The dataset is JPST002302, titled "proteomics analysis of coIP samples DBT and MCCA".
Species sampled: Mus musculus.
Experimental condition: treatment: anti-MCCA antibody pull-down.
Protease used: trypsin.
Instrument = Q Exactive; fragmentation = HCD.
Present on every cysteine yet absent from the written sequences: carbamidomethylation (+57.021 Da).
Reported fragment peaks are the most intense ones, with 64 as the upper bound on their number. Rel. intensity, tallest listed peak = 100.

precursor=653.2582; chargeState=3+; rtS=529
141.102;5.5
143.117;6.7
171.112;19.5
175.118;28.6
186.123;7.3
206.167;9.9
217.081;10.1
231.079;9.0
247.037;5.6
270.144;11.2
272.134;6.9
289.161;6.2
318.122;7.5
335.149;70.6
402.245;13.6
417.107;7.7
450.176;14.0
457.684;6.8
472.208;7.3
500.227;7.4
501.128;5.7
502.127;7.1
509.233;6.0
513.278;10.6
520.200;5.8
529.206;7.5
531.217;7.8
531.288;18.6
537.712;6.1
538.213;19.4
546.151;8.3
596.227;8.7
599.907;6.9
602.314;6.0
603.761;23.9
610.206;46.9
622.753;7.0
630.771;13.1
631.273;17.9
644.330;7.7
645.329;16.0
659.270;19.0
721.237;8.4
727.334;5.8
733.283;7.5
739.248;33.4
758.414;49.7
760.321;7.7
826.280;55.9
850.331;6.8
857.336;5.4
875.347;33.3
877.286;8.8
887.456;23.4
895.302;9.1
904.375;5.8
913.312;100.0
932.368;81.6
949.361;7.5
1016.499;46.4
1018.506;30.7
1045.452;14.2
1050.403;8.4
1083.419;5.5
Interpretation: GSDRDGATDGLSSECDCR
Probability correct: 99%
Chemical formula: C71H116N26O35S2; Precursor error: -0.5 ppm; Matched intensity: 55%; Observed mass: 1956.753 Da; Stretches of unproven order: G1-D5, G6-A7
Assignments: 143.117 = GL-CO internal, 171.112 = GL internal, 175.118 = y(1), 217.081 = y(3)-NH3++, 272.134 = DR internal, 318.122 = y(2)-NH3, 335.149 = y(2), 450.176 = y(3), 457.684 = b(10)-H2O++, 531.217 = b(5), 610.206 = y(4), 659.270 = b(7), 721.237 = y(5)-H2O, 739.248 = y(5), 760.321 = b(8), 826.280 = y(6), 857.336 = b(9)-H2O, 875.347 = b(9), 895.302 = y(7)-H2O, 904.375 = a(10), 913.312 = y(7), 932.368 = b(10), 1045.452 = b(11), 1083.419 = y(9)